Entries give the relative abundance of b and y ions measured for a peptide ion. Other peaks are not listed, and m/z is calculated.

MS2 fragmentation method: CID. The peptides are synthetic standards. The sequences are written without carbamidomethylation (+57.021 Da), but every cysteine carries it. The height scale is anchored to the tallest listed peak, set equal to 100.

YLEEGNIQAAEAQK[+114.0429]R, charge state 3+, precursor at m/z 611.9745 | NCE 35
Masse 277.155 Int. 17 <b2>
Masse 308.680 Int. 1 <y4^2>
Masse 373.201 Int. 2 <y5^2>
Masse 406.197 Int. 5 <b3>
Masse 408.720 Int. 2 <y6^2>
Masse 417.257 Int. 5 <y2>
Masse 444.238 Int. 3 <y7^2>
Masse 508.268 Int. 6 <y8^2>
Masse 535.240 Int. 5 <b4>
Masse 545.315 Int. 11 <y3>
Masse 564.810 Int. 3 <y9^2>
Masse 592.261 Int. 2 <b5>
Masse 616.353 Int. 3 <y4>
Masse 650.342 Int. 26 <y11^2>
Masse 706.304 Int. 5 <b6>
Masse 714.863 Int. 23 <y12^2>
Masse 745.395 Int. 9 <y5>
Masse 779.384 Int. 100 <y13^2>
Masse 816.432 Int. 5 <y6>
Masse 819.388 Int. 2 <b7>
Masse 835.926 Int. 9 <y14^2>
Masse 887.469 Int. 4 <y7>
Masse 947.447 Int. 2 <b8>
Masse 1015.528 Int. 2 <y8>
Masse 1018.484 Int. 2 <b9>

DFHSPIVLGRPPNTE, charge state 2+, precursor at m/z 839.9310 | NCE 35
Masse 400.162 Int. 16 <b3>
Masse 442.235 Int. 5 <y8^2>
Masse 460.204 Int. 3 <y4>
Masse 487.194 Int. 38 <b4>
Masse 557.257 Int. 54 <y5>
Masse 584.246 Int. 2 <b5>
Masse 596.838 Int. 3 <y11^2>
Masse 610.333 Int. 1 <b11^2>
Masse 640.354 Int. 3 <y12^2>
Masse 658.859 Int. 2 <b12^2>
Masse 697.330 Int. 11 <b6>
Masse 708.883 Int. 43 <y13^2>
Masse 713.358 Int. 8 <y6>
Masse 715.881 Int. 4 <b13^2>
Masse 766.404 Int. 29 <b14^2>
Masse 770.379 Int. 53 <y7>
Masse 782.418 Int. 48 <y14^2>
Masse 796.399 Int. 23 <b7>
Masse 883.463 Int. 34 <y8>
Masse 909.483 Int. 32 <b8>
Masse 966.504 Int. 8 <b9>
Masse 982.532 Int. 18 <y9>
Masse 1095.616 Int. 5 <y10>
Masse 1122.605 Int. 45 <b10>
Masse 1192.668 Int. 100 <y11>
Masse 1219.658 Int. 1 <b11>
Masse 1279.700 Int. 32 <y12>

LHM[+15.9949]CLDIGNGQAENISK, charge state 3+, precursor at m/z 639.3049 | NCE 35
Masse 234.145 Int. 25 <y2>
Masse 251.150 Int. 8 <b2>
Masse 331.179 Int. 2 <y6^2>
Masse 336.154 Int. 2 <b5^2>
Masse 347.229 Int. 7 <y3>
Masse 393.667 Int. 13 <b6^2>
Masse 395.209 Int. 13 <y7^2>
Masse 398.186 Int. 3 <b3>
Masse 423.719 Int. 7 <y8^2>
Masse 450.209 Int. 49 <b7^2>
Masse 461.272 Int. 24 <y4>
Masse 478.720 Int. 17 <b8^2>
Masse 480.741 Int. 20 <y9^2>
Masse 509.252 Int. 22 <y10^2>
Masse 535.742 Int. 35 <b9^2>
Masse 558.216 Int. 7 <b4>
Masse 564.252 Int. 32 <b10^2>
Masse 565.794 Int. 19 <y11^2>
Masse 590.314 Int. 41 <y5>
Masse 623.307 Int. 9 <y12^2>
Masse 628.282 Int. 100 <b11^2>
Masse 661.352 Int. 79 <y6>
Masse 663.800 Int. 19 <b12^2>
Masse 671.300 Int. 14 <b5>
Masse 728.321 Int. 15 <b13^2>
Masse 759.865 Int. 8 <y14^2>
Masse 785.343 Int. 9 <b14^2>
Masse 786.327 Int. 65 <b6>
Masse 789.410 Int. 21 <y7>
Masse 833.382 Int. 33 <y15^2>
Masse 841.885 Int. 65 <b15^2>
Masse 846.432 Int. 31 <y8>
Masse 885.401 Int. 33 <b16^2>
Masse 899.411 Int. 36 <b7>
Masse 901.912 Int. 3 <y16^2>
Masse 956.433 Int. 13 <b8>
Masse 960.474 Int. 13 <y9>
Masse 1017.496 Int. 18 <y10>
Masse 1070.476 Int. 6 <b9>
Masse 1127.497 Int. 2 <b10>
Masse 1130.580 Int. 2 <y11>

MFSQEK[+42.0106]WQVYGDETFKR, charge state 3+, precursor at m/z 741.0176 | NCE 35
Masse 279.116 Int. 6 <b2>
Masse 366.148 Int. 2 <b3>
Masse 426.714 Int. 1 <y7^2>
Masse 494.207 Int. 2 <b4>
Masse 508.246 Int. 3 <y8^2>
Masse 551.330 Int. 1 <y4>
Masse 557.780 Int. 4 <y9^2>
Masse 621.809 Int. 3 <y10^2>
Masse 623.249 Int. 2 <b5>
Masse 680.373 Int. 3 <y5>
Masse 685.316 Int. 1 <b10^2>
Masse 713.827 Int. 3 <b11^2>
Masse 714.849 Int. 13 <y11^2>
Masse 793.355 Int. 2 <b6>
Masse 799.902 Int. 9 <y12^2>
Masse 852.421 Int. 4 <y7>
Masse 864.423 Int. 21 <y13^2>
Masse 928.452 Int. 17 <y14^2>
Masse 971.968 Int. 100 <y15^2>
Masse 979.434 Int. 1 <b7>
Masse 1015.484 Int. 4 <y8>
Masse 1045.503 Int. 30 <y16^2>
Masse 1107.493 Int. 1 <b8>
Masse 1114.553 Int. 1 <y9>
Masse 1206.561 Int. 2 <b9>

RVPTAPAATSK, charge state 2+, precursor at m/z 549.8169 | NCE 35
Masse 234.145 Int. 44 <y2>
Masse 239.137 Int. 7 <y5^2>
Masse 256.177 Int. 15 <b2>
Masse 311.687 Int. 15 <b6^2>
Masse 323.182 Int. 15 <y7^2>
Masse 335.193 Int. 41 <y3>
Masse 347.206 Int. 19 <b7^2>
Masse 373.706 Int. 11 <y8^2>
Masse 382.724 Int. 26 <b8^2>
Masse 406.230 Int. 30 <y4>
Masse 422.232 Int. 15 <y9^2>
Masse 433.248 Int. 26 <b9^2>
Masse 454.277 Int. 11 <b4>
Masse 471.766 Int. 7 <y10^2>
Masse 476.764 Int. 19 <b10^2>
Masse 477.267 Int. 22 <y5>
Masse 525.314 Int. 89 <b5>
Masse 574.320 Int. 44 <y6>
Masse 622.367 Int. 4 <b6>
Masse 645.357 Int. 11 <y7>
Masse 693.404 Int. 56 <b7>
Masse 746.404 Int. 7 <y8>
Masse 764.441 Int. 100 <b8>
Masse 843.457 Int. 37 <y9>
Masse 865.489 Int. 89 <b9>
Masse 942.525 Int. 22 <y10>
Masse 952.521 Int. 67 <b10>

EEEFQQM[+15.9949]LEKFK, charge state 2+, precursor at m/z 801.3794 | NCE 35
Masse 259.092 Int. 8 <b2>
Masse 294.181 Int. 42 <y2>
Masse 388.135 Int. 17 <b3>
Masse 422.276 Int. 58 <y3>
Masse 534.281 Int. 17 <y8^2>
Masse 551.319 Int. 33 <y4>
Masse 607.816 Int. 67 <y9^2>
Masse 654.792 Int. 8 <b10^2>
Masse 663.262 Int. 42 <b5>
Masse 664.403 Int. 50 <y5>
Masse 672.337 Int. 100 <y10^2>
Masse 728.327 Int. 8 <b11^2>
Masse 736.858 Int. 42 <y11^2>
Masse 811.438 Int. 25 <y6>
Masse 939.497 Int. 50 <y7>
Masse 1051.440 Int. 25 <b8>
Masse 1067.555 Int. 33 <y8>
Masse 1180.483 Int. 33 <b9>
Masse 1214.624 Int. 25 <y9>
Masse 1455.646 Int. 25 <b11>

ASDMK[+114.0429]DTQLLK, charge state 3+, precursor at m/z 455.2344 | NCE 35
Masse 130.602 Int. 2 <y2^2>
Masse 147.113 Int. 10 <y1>
Masse 159.076 Int. 14 <b2>
Masse 260.197 Int. 13 <y2>
Masse 274.103 Int. 8 <b3>
Masse 301.697 Int. 5 <y5^2>
Masse 324.145 Int. 10 <b5^2>
Masse 359.211 Int. 4 <y6^2>
Masse 373.281 Int. 20 <y3>
Masse 381.658 Int. 11 <b6^2>
Masse 405.144 Int. 7 <b4>
Masse 432.182 Int. 11 <b7^2>
Masse 480.280 Int. 23 <y7^2>
Masse 496.211 Int. 7 <b8^2>
Masse 501.340 Int. 15 <y4>
Masse 545.800 Int. 31 <y8^2>
Masse 552.753 Int. 16 <b9^2>
Masse 602.387 Int. 15 <y5>
Masse 603.313 Int. 100 <y9^2>
Masse 609.295 Int. 17 <b10^2>
Masse 647.282 Int. 58 <b5>
Masse 717.414 Int. 25 <y6>
Masse 762.309 Int. 3 <b6>
Masse 991.415 Int. 1 <b8>
Masse 1104.499 Int. 1 <b9>

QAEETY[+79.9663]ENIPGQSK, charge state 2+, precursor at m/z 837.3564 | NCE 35
Masse 329.146 Int. 2 <b3>
Masse 419.225 Int. 2 <y4>
Masse 516.278 Int. 100 <y5>
Masse 558.242 Int. 1 <y9^2>
Masse 559.236 Int. 2 <b5>
Masse 629.362 Int. 4 <y6>
Masse 673.287 Int. 3 <y11^2>
Masse 737.809 Int. 3 <y12^2>
Masse 743.405 Int. 5 <y7>
Masse 773.327 Int. 10 <y13^2>
Masse 802.266 Int. 5 <b6>
Masse 872.447 Int. 4 <y8>
Masse 931.308 Int. 1 <b7>
Masse 1045.351 Int. 2 <b8>
Masse 1115.477 Int. 6 <y9>
Masse 1158.435 Int. 18 <b9>
Masse 1216.525 Int. 5 <y10>
Masse 1440.568 Int. 2 <b12>